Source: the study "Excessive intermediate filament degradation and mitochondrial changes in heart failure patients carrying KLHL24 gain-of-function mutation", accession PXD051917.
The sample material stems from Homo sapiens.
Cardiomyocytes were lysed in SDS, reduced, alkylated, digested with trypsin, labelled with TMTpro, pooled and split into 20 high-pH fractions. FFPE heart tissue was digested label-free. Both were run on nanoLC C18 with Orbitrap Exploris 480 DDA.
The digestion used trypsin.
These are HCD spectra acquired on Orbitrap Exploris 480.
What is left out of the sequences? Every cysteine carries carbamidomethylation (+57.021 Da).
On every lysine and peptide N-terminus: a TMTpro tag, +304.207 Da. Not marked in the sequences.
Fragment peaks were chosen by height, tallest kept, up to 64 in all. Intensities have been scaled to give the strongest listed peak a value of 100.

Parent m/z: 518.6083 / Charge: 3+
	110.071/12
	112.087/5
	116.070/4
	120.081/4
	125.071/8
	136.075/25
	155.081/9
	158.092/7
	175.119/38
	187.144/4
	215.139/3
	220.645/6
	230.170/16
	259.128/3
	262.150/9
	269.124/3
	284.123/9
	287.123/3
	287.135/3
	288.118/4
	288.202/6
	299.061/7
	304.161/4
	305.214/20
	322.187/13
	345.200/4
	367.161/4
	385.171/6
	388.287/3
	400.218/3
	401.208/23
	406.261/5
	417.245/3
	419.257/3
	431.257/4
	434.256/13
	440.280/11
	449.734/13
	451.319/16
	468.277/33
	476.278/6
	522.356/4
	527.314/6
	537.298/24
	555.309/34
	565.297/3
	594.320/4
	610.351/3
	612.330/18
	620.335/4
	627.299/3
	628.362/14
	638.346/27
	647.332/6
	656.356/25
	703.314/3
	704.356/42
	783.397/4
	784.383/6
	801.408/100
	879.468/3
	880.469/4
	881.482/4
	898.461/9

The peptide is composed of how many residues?
The peptide has 11 residues.

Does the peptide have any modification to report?
No modifications to list.

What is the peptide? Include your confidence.
YSTPPGETLER
Confidence: very high

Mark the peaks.
175.119 (y1), 304.161 (y2), 417.245 (y3), 647.332 (y5), 704.356 (y6), 801.408 (y7), 401.208 (y7++), 898.461 (y8), 449.734 (y8++), 468.277 (b1), 555.309 (b2), 656.356 (b3), 158.092 (y1-NH3), 287.135 (y2-NH3), 400.218 (y3-NH3), 783.397 (y7-H2O), 784.383 (y7-NH3), 537.298 (b2-H2O), 638.346 (b3-H2O), 440.280 (a1), 527.314 (a2), 628.362 (a3), 155.081 (int PG), 187.144 (int TL-CO), 215.139 (int TL), 284.123 (int PGE), 288.118 (int GET), 385.171 (int PGET), 627.299 (int PGETLE), 112.087 (immonium R-NH3), 136.075 (immonium Y), 305.214 (whole tag)

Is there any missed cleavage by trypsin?
None.

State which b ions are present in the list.
b1, b2 and b3.